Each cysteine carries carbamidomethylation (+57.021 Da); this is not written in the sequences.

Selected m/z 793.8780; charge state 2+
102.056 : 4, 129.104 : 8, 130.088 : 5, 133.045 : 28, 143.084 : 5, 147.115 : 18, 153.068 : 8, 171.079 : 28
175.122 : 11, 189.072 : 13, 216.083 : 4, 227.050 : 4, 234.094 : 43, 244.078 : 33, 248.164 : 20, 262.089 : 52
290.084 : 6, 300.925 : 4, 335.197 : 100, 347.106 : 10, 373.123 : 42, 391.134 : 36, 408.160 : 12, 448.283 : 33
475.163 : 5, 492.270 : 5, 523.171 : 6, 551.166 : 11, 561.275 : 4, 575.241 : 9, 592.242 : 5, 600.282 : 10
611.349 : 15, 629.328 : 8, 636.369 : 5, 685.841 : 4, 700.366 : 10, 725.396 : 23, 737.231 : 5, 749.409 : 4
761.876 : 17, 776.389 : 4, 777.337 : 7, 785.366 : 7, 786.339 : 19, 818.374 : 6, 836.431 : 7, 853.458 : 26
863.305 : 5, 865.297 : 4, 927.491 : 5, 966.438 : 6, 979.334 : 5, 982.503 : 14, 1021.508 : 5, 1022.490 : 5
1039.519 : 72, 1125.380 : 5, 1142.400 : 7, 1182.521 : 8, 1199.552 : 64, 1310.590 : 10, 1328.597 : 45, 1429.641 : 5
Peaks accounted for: 761.876 -> precursor-CH4SO 2+, 175.122 -> y1, 700.366 -> y6, 575.241 -> b11-NH3 2+, 629.328 -> y5, 785.366 -> precursor-NH3 2+, 636.369 -> y6-CH4SO, 927.491 -> y8, 492.270 -> y4, 685.841 -> y12 2+, 102.056 -> imm. E
Proposed sequence: TDEDAQNLAHAM[Oxidation]VR, probability 0.90
Calculated mass: 1585.7155 Da
Precursor mass error: +16.4 ppm
Bonds covered: 6 of 13
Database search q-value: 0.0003
Measured neutral mass: 1585.741 Da

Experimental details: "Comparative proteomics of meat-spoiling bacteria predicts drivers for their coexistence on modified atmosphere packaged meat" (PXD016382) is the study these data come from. Proteins were subjected to digestion with trypsin. Precursors were fragmented using HCD; instrument: Q Exactive HF-X.